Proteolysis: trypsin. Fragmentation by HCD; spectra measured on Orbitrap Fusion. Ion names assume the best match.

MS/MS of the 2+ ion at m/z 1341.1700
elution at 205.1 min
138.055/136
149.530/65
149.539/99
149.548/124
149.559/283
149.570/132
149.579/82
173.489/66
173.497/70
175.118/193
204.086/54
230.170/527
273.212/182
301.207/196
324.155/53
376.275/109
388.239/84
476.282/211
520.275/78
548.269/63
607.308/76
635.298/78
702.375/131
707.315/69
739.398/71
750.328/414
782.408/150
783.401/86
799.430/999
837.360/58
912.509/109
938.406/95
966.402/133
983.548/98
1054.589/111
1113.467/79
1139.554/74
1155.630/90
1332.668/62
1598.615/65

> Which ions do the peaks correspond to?
175.118  y1 +R
476.282  y4 +SLT
702.375  y6 +PE
799.430  y7 +P
912.509  y8 +L
983.548  y9 +A
1054.589  y10 +A
1155.630  y11 +T
301.207  b1 +(tmt)-A
388.239  b2 +S
548.269  b3 +C(cam)
635.298  b4 +S
750.328  b5 +D
837.360  b6 +S
966.402  b7 +E
1113.467  b8 +F
782.408  y7-NH3
273.212  a1
520.275  a3
607.308  a4
938.406  a7
324.155  int. PPE
230.170  intact tag

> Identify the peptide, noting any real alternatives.
(tmt)-ASC(cam)SDSEFTQALTAALPPESLTR
How sure: 99%

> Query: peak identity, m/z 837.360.
What appears at m/z 837.360 is b6, namely the first 6 residues (ASCSDS), charge 1+.

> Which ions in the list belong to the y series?
y1, y4, y6, y7, y8, y9, y10 and y11.